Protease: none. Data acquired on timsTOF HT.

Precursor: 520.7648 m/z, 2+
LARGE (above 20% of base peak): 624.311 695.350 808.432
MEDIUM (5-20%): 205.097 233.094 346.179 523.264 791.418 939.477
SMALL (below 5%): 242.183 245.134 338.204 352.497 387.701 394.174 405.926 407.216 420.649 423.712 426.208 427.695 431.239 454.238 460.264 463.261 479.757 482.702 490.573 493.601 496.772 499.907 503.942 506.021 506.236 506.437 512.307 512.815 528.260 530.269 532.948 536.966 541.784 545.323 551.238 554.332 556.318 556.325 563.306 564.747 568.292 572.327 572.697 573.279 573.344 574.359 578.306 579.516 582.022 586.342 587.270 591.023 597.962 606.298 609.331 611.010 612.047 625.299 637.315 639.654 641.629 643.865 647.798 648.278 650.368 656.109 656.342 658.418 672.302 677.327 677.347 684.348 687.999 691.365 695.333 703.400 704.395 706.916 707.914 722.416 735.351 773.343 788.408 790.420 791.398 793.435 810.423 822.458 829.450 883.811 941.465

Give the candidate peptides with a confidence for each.
TMLATRNFS
Confidence: 99%

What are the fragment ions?
808.432  y7
695.350  y6
624.311  y5
346.179  b3
233.094  b2
523.264  y4
939.477  y8
205.097  a2
790.420  y7-H2O
791.398  y7-NH3
788.408  b7
606.298  y5-H2O
506.236  y4-NH3
245.134  internal ML
677.327  y6-H2O

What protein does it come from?
Calcium/calmodulin-dependent protein kinase type II subunit alpha (Camk2a, P11798), residues 306 to 314; it is shared, with other genes numbering 2.